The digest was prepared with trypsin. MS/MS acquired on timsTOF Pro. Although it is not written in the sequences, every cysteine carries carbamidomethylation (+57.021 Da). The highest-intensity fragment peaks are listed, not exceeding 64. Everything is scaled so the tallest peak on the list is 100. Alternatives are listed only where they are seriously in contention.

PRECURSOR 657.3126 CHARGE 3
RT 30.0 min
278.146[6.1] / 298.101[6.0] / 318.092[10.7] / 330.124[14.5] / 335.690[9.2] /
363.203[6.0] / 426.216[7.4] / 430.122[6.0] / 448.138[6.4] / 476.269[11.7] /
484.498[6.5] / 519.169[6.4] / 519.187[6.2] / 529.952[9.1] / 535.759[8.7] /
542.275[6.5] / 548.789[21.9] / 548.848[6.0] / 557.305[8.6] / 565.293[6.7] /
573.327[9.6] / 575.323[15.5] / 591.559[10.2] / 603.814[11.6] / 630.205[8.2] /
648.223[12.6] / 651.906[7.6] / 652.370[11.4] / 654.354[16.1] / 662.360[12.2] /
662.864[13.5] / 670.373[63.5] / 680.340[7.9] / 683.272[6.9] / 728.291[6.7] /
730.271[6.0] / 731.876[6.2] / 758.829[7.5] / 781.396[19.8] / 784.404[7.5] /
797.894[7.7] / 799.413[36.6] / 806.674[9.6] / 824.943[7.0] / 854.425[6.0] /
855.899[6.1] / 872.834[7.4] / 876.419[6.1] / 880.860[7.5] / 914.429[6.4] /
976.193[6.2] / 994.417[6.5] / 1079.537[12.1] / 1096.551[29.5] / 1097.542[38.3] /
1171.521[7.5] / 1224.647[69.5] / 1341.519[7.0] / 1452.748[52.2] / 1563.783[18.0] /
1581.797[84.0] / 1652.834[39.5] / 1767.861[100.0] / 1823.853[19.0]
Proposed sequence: SDDAEEVKPAEEPPTVEK (99%)
Theoretical neutral mass: 1968.9164 Da
Mass error: -0.2 ppm
Share of listed intensity explained: 65%
Backbone bonds with an ion: 12 of 17
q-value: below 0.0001
Stretches of unproven order: S1-D2, P9-E11, T15-E17
Annotated peaks:
318.092  b3
335.690  y6(2+)
476.269  y4
548.789  y10(2+)
573.327  y5
603.814  y11-18(2+)
652.370  y6-18
662.360  y12(2+)
662.864  y12(2+) isotope
670.373  y6
781.396  y7-18
799.413  y7
1079.537  y10-17
1096.551  y10
1171.521  b11
1224.647  y11
1452.748  y13
1563.783  y14-18
1581.797  y14
1652.834  y15
1767.861  y16
1823.853  b17